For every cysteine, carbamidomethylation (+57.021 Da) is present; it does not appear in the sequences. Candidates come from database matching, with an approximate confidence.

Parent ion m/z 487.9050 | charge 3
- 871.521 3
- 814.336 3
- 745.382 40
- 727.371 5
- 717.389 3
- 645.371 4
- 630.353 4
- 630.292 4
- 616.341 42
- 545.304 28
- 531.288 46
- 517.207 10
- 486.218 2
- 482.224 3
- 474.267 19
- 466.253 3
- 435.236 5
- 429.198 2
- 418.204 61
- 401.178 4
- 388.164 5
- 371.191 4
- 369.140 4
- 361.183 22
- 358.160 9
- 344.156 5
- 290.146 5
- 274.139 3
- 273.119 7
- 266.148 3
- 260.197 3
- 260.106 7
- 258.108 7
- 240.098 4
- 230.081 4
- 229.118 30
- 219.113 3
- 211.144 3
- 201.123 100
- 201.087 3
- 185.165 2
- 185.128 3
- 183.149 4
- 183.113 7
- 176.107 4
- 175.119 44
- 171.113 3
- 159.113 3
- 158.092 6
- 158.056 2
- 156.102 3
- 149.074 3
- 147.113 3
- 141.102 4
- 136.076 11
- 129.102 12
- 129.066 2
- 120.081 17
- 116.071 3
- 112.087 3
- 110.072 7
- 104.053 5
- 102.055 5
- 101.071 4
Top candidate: MQQEIDSVIGADR (0.99)
Formula: C59H100N18O23S | Monoisotopic mass: 1460.6929 Da | Mass error: +0.2 ppm | Bond coverage: 11 of 12 | Protein: Cytochrome P450 2G1 (LOC127363091, A0A8C4ENN1) | Residues: 325-337 | Protein's organism: Dicentrarchus labrax | Neutral mass: 1460.693 Da | Order taken from the database: M1-Q2
Peak labels:
| m/z | ion |
|---|---|
| 175.119 | y1 +R |
| 290.146 | y2 +D |
| 361.183 | y3 +A |
| 418.204 | y4 +G |
| 531.288 | y5 +I |
| 266.148 | y5^2 |
| 630.353 | y6 +V |
| 717.389 | y7 +S |
| 260.106 | b2 +MQ |
| 388.164 | b3 +Q |
| 517.207 | b4 +E |
| 630.292 | b5 +I |
| 158.092 | y1-NH3 |
| 273.119 | y2-NH3 |
| 344.156 | y3-NH3 |
| 401.178 | y4-NH3 |
| 814.336 | b7-H2O |
| 482.224 | parent-NH3^3 |
| 371.191 | int. QEI |
| 486.218 | int. QEID |
| 101.071 | immonium Q |
| 102.055 | immonium E |
| 104.053 | immonium M |
| 112.087 | immonium R-NH3 |
Likely co-fragmented peptide: DLEAALADR (2+), giving b2 229.118, b3 358.160, b4 429.198, y4 474.267, y5 545.304, y6 616.341, y7 745.382

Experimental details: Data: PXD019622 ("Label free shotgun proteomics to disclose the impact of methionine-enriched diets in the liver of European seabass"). The sample originates from Dicentrarchus labrax. Enzymatic digestion was performed using trypsin. The instrument in this experiment was Q Exactive.